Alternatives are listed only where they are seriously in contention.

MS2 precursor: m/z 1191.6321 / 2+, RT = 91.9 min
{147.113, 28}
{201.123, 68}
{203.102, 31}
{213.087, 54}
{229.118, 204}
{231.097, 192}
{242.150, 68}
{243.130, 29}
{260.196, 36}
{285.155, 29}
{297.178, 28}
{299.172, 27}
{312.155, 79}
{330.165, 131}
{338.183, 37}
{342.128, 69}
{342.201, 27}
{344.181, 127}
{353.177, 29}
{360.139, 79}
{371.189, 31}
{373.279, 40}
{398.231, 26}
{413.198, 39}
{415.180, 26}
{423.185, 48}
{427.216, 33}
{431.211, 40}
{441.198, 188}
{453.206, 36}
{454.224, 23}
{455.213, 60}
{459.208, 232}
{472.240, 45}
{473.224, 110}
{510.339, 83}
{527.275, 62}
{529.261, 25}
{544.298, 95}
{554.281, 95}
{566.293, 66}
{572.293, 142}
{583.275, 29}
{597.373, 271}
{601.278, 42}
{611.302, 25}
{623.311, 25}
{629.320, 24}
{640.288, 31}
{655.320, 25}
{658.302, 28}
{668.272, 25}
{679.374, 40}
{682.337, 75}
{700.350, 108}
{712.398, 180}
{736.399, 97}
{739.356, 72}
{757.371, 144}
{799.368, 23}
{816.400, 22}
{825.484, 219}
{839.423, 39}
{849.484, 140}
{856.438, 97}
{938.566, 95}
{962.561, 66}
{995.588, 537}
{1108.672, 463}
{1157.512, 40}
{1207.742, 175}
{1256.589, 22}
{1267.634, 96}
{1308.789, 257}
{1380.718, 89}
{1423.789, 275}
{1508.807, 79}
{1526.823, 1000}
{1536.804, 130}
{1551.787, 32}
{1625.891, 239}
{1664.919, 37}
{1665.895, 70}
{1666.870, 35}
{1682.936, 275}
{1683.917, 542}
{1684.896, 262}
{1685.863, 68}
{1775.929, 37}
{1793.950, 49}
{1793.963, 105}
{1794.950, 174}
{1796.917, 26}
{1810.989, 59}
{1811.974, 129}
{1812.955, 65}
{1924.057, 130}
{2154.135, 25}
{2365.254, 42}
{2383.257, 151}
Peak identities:
mz,ion
147.113,y1+
260.196,y2+
373.279,y3+
510.339,y4+
597.373,y5+
712.398,y6+
825.484,y7+
938.566,y8+
995.588,y9+
1108.672,y10+
1207.742,y11+
1308.789,y12+
1526.823,y14+
1625.891,y15+
1924.057,y18+
2154.135,y20+
229.118,b2+
330.165,b3+
459.208,b4+
572.293,b5+
700.350,b6+
757.371,b7+
856.438,b8+
1508.807,y14-H2O+
1665.895,y16-NH3+
1793.950,y17-NH3+
312.155,b3-H2O+
441.198,b4-H2O+
554.281,b5-H2O+
682.337,b6-H2O+
739.356,b7-H2O+
1157.512,b11-H2O+
1256.589,b12-H2O+
201.123,a2+
431.211,a4+
544.298,a5+
203.102,internal-ET-CO
213.087,internal-ET-H2O
231.097,internal-ET
242.150,internal-LQ
285.155,internal-QGV
299.172,internal-LQG
338.183,internal-SHL
342.128,internal-ETE-H2O
342.201,internal-LLD
344.181,internal-TEL
360.139,internal-ETE
371.189,internal-ELQ
453.206,internal-LDSH
472.240,internal-TELQ
473.224,internal-ETEL
Plausible peptides:
  VETELQGVCDTVLGLLDSHLIK [0.99]
Modified residues: none | Formula: C104H176N26O35S | Precursor error: -0.7 ppm | Matched intensity: 64% | Taxon: Homo sapiens | Neutral mass: 2381.250 Da

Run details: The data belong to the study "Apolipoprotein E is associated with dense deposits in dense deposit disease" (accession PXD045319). Organism of origin: Homo sapiens. FFPE kidney sections; glomeruli laser-microdissected, heat-extracted in Tris/zwittergent, reduced (TCEP), alkylated, trypsin/LysC digested; nanoLC C18 80-min gradient, DDA on Orbitrap Exploris 480 or Q Exactive HF. Experimental condition: material: laser-microdissected glomeruli (FFPE kidney biopsy); clinical group: dense deposit disease. The digestion used trypsin.